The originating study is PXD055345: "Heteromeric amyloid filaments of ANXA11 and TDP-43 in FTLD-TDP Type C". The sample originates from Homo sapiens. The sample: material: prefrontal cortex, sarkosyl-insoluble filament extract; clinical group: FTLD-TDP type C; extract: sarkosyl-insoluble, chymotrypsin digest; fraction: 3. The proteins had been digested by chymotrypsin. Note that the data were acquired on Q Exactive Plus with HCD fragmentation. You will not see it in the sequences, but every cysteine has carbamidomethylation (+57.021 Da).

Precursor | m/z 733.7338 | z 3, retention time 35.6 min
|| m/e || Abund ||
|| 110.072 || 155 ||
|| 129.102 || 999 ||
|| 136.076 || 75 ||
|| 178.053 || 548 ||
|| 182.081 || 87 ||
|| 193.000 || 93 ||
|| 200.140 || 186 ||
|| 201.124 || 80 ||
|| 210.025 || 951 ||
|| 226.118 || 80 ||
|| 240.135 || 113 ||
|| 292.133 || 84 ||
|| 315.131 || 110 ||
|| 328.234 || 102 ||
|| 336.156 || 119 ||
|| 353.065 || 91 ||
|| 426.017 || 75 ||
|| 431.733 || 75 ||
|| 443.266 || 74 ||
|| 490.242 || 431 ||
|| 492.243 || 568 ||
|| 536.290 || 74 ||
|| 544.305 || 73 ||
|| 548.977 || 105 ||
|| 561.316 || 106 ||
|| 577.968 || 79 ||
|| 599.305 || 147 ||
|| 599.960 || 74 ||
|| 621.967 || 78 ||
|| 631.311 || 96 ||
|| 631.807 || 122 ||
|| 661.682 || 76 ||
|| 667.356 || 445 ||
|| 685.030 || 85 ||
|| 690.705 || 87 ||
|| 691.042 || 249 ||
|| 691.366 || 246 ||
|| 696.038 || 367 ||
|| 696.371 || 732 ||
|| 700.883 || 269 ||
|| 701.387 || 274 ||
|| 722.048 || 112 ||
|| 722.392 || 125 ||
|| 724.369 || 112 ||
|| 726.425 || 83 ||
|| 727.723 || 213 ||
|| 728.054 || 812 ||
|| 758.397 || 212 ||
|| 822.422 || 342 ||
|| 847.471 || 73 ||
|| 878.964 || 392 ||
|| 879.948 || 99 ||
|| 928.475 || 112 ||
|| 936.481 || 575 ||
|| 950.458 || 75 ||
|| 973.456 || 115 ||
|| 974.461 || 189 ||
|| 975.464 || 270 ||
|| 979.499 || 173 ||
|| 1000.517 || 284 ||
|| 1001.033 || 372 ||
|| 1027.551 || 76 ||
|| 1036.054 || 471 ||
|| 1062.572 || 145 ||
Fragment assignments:
prec-NH3^3 728.05
y16^2 936.48
y18^2 1036.05
y17^3 667.36
y15^2 878.96
y14^2 822.42
y17^2 1000.52
y12^2 iso1 701.39
y12^2 700.88
prec-H2O^3 727.72
y13^2 758.40
b2 200.14
b8 928.48
b3 328.23
y18-NH3^2 1027.55
b4 443.27
y9^2 544.31
Best hit: KAKDLQDELAGNSEQRKRL
Reliability: 99%
Calculated mass: 2198.1767 Da
Intensity explained: 34%
Bond coverage: 9 of 18
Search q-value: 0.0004
Species: Homo sapiens